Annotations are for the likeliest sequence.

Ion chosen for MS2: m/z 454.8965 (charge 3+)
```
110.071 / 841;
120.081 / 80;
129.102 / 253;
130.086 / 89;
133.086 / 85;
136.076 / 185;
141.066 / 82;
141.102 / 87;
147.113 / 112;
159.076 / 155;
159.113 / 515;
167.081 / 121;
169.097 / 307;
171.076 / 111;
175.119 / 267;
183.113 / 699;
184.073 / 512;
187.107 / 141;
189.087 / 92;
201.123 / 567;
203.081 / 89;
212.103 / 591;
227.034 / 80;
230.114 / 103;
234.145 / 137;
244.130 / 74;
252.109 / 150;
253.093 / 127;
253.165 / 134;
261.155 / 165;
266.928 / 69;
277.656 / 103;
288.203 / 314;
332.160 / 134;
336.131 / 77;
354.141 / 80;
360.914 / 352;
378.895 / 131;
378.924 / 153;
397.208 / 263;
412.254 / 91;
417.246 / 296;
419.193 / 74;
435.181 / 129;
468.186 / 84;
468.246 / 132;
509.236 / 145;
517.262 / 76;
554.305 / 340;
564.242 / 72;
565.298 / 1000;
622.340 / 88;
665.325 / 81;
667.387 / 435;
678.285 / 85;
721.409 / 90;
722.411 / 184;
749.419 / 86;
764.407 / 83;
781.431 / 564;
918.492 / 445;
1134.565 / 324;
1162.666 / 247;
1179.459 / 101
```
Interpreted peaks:
175.119 → y1 +R
288.203 → y2 +L
417.246 → y3 +E
554.305 → y4 +H
277.656 → y4²⁺
667.387 → y5 +L
781.431 → y6 +N
918.492 → y7 +H
517.262 → y8²⁺ +D
1134.565 → y9 +T
764.407 → y6-NH3
564.242 → b5-H2O
678.285 → b6-H2O
201.123 → a2
336.131 → internal TDH-H2O
354.141 → internal TDH
468.186 → internal TDHN
110.071 → immonium H
Peptide call: EVTDHNLHELR (prob. 99%)
Modifications: none | Molecular formula: C57H91N19O20 | Theoretical neutral mass: 1361.6688 Da | Mass error: -0.8 ppm | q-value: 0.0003 | From protein: U3 small nucleolar ribonucleoprotein protein IMP3 (IMP3, Q9NV31) | Position in protein: 22-32 | Measured neutral mass: 1361.668 Da
Probable co-eluting peptide: ASAIPAYSK, charge 2, m/z 454.25; its peaks: y1 147.113, b2 159.076, b3 230.114, y2 234.145, y3 397.208, y4 468.246, y5 565.298, y7 749.419

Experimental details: The sample under study is from Homo sapiens. Conditions of this sample: material: lung tumor tissue; clinical group: non-small cell lung carcinoma; extract: MHC class I immunoprecipitation (W6/32), eluted peptides. Measurement was carried out with no protease digestion. Mass spectrometer: orbitrap.